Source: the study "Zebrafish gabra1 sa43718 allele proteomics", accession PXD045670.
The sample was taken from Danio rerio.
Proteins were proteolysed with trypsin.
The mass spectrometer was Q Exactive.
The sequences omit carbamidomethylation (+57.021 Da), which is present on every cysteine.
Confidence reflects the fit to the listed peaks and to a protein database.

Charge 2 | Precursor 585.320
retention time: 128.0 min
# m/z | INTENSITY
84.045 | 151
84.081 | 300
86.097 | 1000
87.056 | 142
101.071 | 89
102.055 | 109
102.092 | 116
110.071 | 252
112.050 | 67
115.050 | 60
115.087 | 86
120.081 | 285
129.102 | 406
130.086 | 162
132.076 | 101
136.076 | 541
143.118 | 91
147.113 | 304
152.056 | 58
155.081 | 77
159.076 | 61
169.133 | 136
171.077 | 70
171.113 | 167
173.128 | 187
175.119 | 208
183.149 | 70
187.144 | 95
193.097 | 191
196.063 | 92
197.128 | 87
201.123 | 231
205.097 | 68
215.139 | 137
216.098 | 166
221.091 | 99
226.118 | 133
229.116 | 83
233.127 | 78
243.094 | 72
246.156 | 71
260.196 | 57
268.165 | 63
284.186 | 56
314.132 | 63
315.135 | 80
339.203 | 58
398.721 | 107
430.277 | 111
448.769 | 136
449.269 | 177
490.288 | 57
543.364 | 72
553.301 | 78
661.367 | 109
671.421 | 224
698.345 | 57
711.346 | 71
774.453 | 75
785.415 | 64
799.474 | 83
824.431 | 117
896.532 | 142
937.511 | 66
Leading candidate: TLEFGLQPHK
Reliability: 90%
Modified residues: none
Calculated mass: 1168.6241 Da
Share of listed intensity explained: 39%
Bond coverage: 3 of 9
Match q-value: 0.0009
Protein: G/T mismatch-specific thymine DNA glycosylase (tdg.1, Q503G3)
Organism: Danio rerio
Order not shown by the fragments: T1-L2, E3-L6, Q7-H9
Fragment matches: imm(E-H2O) = 84.045 | imm(K-NH3) = 84.081 | imm(L/I) = 86.097 | imm(Q) = 101.071 | imm(E) = 102.055 | imm(H) = 110.071 | imm(F) = 120.081 | y1-H2O = 129.102 | y1-NH3 = 130.086 | y1 = 147.113 | a2 = 187.144 | b2-H2O = 197.128 | b2 = 215.139 | LQP internal = 339.203 | b6 = 661.367